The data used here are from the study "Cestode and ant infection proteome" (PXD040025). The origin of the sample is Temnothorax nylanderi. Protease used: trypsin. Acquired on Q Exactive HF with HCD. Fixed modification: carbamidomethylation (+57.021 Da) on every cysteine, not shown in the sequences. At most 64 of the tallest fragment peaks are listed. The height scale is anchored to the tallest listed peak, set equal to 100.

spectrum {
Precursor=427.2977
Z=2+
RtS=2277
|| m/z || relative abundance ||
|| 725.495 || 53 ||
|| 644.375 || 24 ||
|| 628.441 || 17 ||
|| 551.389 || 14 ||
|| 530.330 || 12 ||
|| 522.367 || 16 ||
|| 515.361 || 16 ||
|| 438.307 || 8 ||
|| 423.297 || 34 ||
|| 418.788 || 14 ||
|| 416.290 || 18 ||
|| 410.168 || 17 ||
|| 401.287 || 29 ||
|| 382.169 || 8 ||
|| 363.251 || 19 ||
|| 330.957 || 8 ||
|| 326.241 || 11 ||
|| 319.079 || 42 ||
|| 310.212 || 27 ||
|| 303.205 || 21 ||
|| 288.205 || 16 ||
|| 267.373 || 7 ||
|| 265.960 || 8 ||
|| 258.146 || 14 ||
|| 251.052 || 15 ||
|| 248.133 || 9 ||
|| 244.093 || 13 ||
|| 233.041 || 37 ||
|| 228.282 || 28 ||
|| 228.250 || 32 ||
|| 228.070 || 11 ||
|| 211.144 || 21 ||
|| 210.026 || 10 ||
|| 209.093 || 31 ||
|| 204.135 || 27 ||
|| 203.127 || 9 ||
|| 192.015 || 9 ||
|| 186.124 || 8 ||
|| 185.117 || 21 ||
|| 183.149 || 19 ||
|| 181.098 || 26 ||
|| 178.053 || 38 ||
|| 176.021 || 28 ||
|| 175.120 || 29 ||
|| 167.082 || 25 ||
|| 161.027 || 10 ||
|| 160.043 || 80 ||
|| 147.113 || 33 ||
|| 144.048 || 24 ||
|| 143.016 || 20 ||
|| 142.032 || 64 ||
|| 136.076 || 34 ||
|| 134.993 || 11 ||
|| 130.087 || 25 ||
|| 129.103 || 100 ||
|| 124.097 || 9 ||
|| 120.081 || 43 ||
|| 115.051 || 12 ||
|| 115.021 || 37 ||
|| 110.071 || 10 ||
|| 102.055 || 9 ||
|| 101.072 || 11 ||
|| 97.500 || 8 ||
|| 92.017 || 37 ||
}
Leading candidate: KPLVIVGK (confident, 99%)
Mods: none; Error: +1.4 ppm; Matched intensity: 27%; Bonds covered: 7 of 7
Ion assignments: 147.113 y1, 204.135 y2, 303.205 y3, 416.290 y4, 515.361 y5, 628.441 y6, 725.495 y7, 363.251 y7++, 438.307 b4, 551.389 b5, 129.103 y1-H2O, 130.087 y1-NH3, 186.124 y2-H2O, 211.144 b4-NH3++, 418.788 parent-NH3++